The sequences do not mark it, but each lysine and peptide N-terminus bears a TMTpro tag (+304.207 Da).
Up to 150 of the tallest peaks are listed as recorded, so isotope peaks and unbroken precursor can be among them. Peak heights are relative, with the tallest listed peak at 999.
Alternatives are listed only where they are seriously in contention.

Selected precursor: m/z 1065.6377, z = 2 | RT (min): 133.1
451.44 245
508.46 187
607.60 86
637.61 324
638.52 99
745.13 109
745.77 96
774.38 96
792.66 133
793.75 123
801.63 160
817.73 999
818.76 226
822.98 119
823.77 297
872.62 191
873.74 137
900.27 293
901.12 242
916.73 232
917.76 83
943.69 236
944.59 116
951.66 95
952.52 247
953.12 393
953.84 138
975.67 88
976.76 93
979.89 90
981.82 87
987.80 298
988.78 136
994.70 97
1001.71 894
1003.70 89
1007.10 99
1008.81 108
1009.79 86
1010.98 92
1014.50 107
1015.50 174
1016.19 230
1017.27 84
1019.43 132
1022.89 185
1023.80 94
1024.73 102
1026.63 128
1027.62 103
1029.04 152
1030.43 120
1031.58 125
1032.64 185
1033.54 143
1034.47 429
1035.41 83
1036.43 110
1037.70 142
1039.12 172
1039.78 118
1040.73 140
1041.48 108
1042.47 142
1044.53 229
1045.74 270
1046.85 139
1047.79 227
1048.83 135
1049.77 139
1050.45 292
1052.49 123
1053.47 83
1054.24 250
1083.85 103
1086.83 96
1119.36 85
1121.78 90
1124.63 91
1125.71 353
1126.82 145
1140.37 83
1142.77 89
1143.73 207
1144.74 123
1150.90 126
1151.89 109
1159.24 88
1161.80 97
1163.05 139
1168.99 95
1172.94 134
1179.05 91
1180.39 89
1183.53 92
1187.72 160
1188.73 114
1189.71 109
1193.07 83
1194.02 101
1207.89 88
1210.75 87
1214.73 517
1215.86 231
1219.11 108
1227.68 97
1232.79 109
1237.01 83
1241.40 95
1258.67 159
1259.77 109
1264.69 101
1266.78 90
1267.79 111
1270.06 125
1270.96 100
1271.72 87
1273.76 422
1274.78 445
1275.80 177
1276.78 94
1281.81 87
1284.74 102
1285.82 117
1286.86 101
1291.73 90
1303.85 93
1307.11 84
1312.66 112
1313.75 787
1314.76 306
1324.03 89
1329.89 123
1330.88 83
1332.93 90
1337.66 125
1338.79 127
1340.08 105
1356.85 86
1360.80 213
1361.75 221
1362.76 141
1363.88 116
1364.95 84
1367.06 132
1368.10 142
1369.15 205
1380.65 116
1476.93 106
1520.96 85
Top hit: YWFAATVAVPLVGK
How sure: 90%
Chemical formula: C92[13C]14H162N18[15N]4O23
Bond coverage: 11 of 13
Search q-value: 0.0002
Protein: Derlin-1 (DERL1, Q9BUN8)
Fragment matches: y_1 at 451.44, y_2 at 508.46, y_3 at 607.60, b_3 at 801.63, y_5 at 817.73, y_5 13C at 818.76, b_4 at 872.62, b_4 13C at 873.74, y_6 at 916.73, y_6 13C at 917.76, b_5 at 943.69, b_5 13C at 944.59, y_7 at 987.80, y_7 13C at 988.78, b_6-H2O at 1026.63, b_6-H2O 13C at 1027.62, b_6 at 1044.53, y_8 at 1086.83, b_7-H2O at 1125.71, b_7-H2O 13C at 1126.82, b_7 at 1143.73, b_7 13C at 1144.74, b_8 at 1214.73, b_8 13C at 1215.86, b_9 at 1313.75, b_9 13C at 1314.76, y_11 at 1329.89, y_11 13C at 1330.88, y_12 at 1476.93

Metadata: The sample derives from Homo sapiens. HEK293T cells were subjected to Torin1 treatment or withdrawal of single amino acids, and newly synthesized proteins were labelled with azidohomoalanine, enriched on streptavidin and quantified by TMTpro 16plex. Digestion enzyme: trypsin. MS instrument: Orbitrap Fusion Lumos | fragmentation: CID. Fragment tolerance: 0.5 m/z.